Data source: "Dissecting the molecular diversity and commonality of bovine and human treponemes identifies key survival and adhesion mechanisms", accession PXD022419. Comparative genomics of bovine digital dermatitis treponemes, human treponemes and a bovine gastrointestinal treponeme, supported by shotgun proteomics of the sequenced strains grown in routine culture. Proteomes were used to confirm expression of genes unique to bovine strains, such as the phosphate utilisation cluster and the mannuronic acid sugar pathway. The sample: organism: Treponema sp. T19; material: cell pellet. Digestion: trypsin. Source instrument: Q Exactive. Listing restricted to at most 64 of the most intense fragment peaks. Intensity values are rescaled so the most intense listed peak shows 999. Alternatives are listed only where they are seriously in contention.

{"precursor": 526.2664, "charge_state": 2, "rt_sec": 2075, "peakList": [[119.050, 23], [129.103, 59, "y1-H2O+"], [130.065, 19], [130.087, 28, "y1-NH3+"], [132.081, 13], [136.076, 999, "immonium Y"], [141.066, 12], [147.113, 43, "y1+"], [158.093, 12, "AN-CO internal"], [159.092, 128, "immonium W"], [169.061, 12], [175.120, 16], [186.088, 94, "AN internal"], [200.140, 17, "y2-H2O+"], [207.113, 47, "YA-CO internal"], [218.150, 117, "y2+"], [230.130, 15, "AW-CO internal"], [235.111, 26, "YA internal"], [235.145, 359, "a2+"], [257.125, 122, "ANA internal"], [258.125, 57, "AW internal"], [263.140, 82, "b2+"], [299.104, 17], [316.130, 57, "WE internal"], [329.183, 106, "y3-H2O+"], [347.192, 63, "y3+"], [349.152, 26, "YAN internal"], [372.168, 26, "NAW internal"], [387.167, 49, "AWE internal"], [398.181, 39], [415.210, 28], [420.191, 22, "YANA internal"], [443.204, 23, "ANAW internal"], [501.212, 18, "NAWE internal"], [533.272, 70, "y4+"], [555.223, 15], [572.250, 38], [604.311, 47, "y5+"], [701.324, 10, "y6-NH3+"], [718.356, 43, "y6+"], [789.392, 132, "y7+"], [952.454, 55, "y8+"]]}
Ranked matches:
1. VYANAWEAK, 0.99
Modified residues: none | Theoretical neutral mass: 1050.5134 Da | Intensity explained: 93% | Backbone bonds with an ion: 8 of 8 | Measured neutral mass: 1050.518 Da | Order not fixed by the main ion series: none